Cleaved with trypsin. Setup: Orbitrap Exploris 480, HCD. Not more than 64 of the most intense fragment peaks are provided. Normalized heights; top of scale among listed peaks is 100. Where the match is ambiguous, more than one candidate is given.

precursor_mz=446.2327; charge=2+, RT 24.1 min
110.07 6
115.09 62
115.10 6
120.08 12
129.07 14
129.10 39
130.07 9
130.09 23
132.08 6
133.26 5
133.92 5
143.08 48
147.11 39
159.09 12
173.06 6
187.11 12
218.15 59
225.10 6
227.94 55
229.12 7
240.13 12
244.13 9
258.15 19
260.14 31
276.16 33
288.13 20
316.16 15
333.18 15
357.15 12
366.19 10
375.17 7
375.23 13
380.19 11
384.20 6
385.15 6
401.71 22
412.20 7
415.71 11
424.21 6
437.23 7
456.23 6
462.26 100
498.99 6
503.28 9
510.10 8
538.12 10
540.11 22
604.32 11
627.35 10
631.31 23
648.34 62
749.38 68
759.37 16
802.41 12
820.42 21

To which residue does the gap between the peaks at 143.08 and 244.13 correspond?
The residue matching the gap of 101.05 is threonine (T), residue mass 101.05.

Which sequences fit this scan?
AATWSVEK
Confidence: 99%

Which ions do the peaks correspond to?
147.11 y1 +K, 276.16 y2 +E, 375.23 y3 +V, 462.26 y4 +S, 648.34 y5 +W, 749.38 y6 +T, 820.42 y7 +A, 143.08 b2 +AA, 244.13 b3 +T, 129.10 y1-H2O, 130.09 y1-NH3, 258.15 y2-H2O, 631.31 y5-NH3, 316.16 y5-NH3++, 366.19 y6-H2O++, 802.41 y7-H2O, 401.71 y7-H2O++, 412.20 b4-H2O, 115.09 a2, 187.11 internal-SV, 229.12 internal-VE, 260.14 internal-TW-CO, 288.13 internal-TW, 357.15 internal-TWS-H2O, 375.17 internal-TWS, 159.09 W immonium

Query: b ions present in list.
b2 and b3.

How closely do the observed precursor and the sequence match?
Theory gives m/z 446.2322; the error is then +1.2 ppm.

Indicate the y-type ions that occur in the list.
y1, y2, y3, y4, y5, y6 and y7.